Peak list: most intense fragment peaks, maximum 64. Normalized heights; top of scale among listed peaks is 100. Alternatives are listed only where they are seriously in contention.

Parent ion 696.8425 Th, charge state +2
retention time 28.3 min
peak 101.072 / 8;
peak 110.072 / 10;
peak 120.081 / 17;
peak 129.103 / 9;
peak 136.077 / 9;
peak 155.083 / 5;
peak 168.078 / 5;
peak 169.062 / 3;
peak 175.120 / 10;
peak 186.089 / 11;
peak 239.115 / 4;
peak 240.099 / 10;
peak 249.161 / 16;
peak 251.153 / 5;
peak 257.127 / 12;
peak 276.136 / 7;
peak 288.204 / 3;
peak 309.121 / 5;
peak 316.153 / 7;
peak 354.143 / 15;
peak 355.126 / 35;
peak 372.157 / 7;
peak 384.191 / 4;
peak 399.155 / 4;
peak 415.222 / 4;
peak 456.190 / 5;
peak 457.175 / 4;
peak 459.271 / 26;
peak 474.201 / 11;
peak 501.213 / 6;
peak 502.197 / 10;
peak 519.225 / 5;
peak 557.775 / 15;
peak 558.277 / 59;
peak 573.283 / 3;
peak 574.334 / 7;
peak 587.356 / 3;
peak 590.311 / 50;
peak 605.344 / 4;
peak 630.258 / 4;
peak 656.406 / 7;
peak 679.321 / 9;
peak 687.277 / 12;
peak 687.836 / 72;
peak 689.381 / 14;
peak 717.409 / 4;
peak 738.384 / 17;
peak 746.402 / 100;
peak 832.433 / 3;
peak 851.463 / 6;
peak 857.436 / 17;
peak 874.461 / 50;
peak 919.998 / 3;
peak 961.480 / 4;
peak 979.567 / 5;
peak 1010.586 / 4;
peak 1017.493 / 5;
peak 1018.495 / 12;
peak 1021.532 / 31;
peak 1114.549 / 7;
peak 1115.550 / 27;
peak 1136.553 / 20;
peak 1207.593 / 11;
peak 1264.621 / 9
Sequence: QGADFQGVMGNIR (99%)
Calculated monoisotopic mass: 1391.6616 Da
Mass error: +6.4 ppm
Matched intensity: 66%
Backbone bonds with an ion: 11 of 12
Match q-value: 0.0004
Protein: Tungsten cofactor oxidoreducase radical SAM maturase (SAMN02745219_02400, A0A1M6IQS3)
Protein positions: 183-195
Measured neutral mass: 1391.670 Da
Order not shown by the fragments: G10-N11
Fragment annotation: y1+ (175.120) | y2+ (288.204) | y4+ (459.271) | y5+ (590.311) | y6+ (689.381) | y7+ (746.402) | y8+ (874.461) | y9+ (1021.532) | y10+ (1136.553) | y11+ (1207.593) | y12+ (1264.621) | b2+ (186.089) | b3+ (257.127) | b4+ (372.157) | b5+ (519.225) | y5-NH3+ (573.283) | y8-NH3+ (857.436) | b2-H2O+ (168.078) | b2-NH3+ (169.062) | b3-H2O+ (239.115) | b3-NH3+ (240.099) | b4-H2O+ (354.143) | b4-NH3+ (355.126) | b5-H2O+ (501.213) | b5-NH3+ (502.197) | b6-NH3+ (630.258) | b7-NH3+ (687.277) | a1+ (101.072) | precursor-H2O++ (687.836) | int(FQ) (276.136) | immonium F (120.081)

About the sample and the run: The sample is from Desulfofundulus sp. TPOSR. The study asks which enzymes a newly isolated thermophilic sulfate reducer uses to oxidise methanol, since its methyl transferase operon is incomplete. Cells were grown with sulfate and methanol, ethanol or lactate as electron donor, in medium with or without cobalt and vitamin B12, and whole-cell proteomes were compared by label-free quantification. For digestion, trypsin was used. Instrument: Orbitrap Exploris 480; fragmentation: HCD.